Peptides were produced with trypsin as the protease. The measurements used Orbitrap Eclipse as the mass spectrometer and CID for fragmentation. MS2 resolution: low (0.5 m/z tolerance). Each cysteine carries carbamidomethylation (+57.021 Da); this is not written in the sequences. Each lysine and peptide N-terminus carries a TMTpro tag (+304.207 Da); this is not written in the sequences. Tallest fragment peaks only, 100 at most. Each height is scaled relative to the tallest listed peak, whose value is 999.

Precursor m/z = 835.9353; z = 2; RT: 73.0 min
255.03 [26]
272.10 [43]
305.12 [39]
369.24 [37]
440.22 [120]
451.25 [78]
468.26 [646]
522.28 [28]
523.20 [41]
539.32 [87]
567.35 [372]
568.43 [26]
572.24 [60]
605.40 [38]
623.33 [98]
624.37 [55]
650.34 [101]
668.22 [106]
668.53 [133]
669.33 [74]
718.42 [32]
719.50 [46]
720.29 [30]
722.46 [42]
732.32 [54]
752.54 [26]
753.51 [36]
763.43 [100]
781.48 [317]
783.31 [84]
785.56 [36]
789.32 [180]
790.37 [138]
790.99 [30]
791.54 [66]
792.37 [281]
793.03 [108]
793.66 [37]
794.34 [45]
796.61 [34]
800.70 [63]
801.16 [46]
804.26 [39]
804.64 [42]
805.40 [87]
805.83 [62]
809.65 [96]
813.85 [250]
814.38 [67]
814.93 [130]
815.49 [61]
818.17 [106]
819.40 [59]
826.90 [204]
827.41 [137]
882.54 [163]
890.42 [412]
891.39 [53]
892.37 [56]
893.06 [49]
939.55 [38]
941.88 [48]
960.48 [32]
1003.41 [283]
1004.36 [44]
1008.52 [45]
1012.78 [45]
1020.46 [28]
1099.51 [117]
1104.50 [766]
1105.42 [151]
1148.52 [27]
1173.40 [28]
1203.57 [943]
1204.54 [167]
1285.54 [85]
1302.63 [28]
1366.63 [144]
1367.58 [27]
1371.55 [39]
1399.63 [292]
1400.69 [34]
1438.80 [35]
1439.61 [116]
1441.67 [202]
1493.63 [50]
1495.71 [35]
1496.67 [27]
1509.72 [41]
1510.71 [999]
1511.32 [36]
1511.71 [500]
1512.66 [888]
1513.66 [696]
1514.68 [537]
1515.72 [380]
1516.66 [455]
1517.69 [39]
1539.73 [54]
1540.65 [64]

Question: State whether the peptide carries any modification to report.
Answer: Nope.

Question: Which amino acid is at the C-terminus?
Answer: Residue: arginine (R).

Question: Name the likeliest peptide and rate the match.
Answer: YVTITGCWNPR
Confidence: 99%

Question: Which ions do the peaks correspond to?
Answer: [(255.03, "y2-NH3"), (272.10, "y2"), (369.24, "y3-NH3"), (440.22, "a1"), (468.26, "b1"), (539.32, "a2"), (567.35, "b2"), (568.43, "b2 M+1"), (572.24, "y4"), (650.34, "b3-H2O"), (668.53, "b3"), (732.32, "y5"), (753.51, "a4"), (763.43, "b4-H2O"), (781.48, "b4"), (789.32, "y6"), (826.90, "prec-H2O(2+)"), (882.54, "b5"), (890.42, "y7"), (891.39, "y7 M+1"), (939.55, "b6"), (1003.41, "y8"), (1004.36, "y8 M+1"), (1099.51, "b7"), (1104.50, "y9"), (1105.42, "y9 M+1"), (1203.57, "y10"), (1204.54, "y10 M+1"), (1285.54, "b8"), (1399.63, "b9"), (1400.69, "b9 M+1")]

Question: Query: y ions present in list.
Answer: y2, y4, y5, y6, y7, y8, y9 and y10.

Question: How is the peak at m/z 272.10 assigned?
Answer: Assignment for m/z 272.10: y2, i.e. the last 2 residues (PR), charge 1+.

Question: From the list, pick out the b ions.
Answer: b1, b2, b3, b4, b5, b6, b7, b8 and b9.